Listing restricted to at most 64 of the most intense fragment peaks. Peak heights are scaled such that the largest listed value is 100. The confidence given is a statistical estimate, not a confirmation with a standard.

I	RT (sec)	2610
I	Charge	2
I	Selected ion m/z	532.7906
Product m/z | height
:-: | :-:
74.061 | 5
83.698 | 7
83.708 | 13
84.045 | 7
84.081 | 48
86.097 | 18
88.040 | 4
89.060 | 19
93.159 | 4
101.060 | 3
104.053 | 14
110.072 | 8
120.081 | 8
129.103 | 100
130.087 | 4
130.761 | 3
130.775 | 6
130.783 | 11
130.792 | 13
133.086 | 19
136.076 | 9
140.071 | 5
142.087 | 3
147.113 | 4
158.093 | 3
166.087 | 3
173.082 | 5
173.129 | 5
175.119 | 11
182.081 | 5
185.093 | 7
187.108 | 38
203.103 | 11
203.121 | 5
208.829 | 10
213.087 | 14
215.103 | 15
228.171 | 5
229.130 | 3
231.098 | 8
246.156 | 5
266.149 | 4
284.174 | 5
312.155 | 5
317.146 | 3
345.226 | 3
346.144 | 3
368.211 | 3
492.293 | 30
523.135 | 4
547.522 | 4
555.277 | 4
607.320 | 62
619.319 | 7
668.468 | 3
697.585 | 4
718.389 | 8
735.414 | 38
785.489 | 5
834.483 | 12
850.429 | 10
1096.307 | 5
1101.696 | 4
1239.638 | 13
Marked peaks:
175.119: y1
246.156: y2
345.226: y3
492.293: y4
607.320: y5
735.414: y6
368.211: y6^2
834.483: y7
231.098: b2
158.093: y1-NH3
229.130: y2-NH3
718.389: y6-NH3
213.087: b2-H2O
312.155: b3-H2O
555.277: b5-H2O
203.103: a2
74.061: T immonium
84.045: E-H2O immonium
84.081: K-NH3 immonium
88.040: D immonium
120.081: F immonium
First choice: ETVKDFVAR
Conf.: confident
Molecular formula: C47H77N13O15 | Share of listed intensity explained: 40% | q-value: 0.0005 | From protein: Diacylglycerol kinase delta (DGKD, Q16760) | Protein positions: 509-517 | Neutral mass: 1063.567 Da | Order not shown by the fragments: E1-T2

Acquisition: Taxonomy: Homo sapiens. Peptides analyzed as is, no protease digest. The mass spectrometer used for acquisition was Q Exactive HF.